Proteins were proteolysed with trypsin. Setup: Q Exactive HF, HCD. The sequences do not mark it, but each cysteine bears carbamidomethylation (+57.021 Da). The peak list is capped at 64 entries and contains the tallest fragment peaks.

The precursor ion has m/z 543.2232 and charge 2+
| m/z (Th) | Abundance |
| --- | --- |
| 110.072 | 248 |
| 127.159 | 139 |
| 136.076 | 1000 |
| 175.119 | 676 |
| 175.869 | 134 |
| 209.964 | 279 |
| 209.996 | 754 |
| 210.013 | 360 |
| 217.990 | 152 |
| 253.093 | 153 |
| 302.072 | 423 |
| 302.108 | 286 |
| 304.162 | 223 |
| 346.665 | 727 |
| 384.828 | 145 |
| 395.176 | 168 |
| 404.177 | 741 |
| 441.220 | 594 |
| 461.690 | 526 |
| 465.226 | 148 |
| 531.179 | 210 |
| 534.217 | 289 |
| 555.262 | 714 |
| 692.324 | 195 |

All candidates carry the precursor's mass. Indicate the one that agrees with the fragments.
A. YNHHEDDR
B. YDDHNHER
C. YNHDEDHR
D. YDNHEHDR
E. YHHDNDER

Option B. Series b and y, matched ions: 3 for A, 9 for B, 2 for C, 3 for D and 3 for E.

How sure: 99%
Fragment annotation: 110.07 is Imm-H | 136.08 is Imm-Y | 175.12 is y1 | 253.09 is DH internal | 304.16 is y2 | 346.67 is y5(2+) | 395.18 is y6-18(2+) | 404.18 is y6(2+) | 441.22 is y3 | 461.69 is y7(2+) | 531.18 is b4 | 534.22 is prec-18(2+) | 555.26 is y4 | 692.32 is y5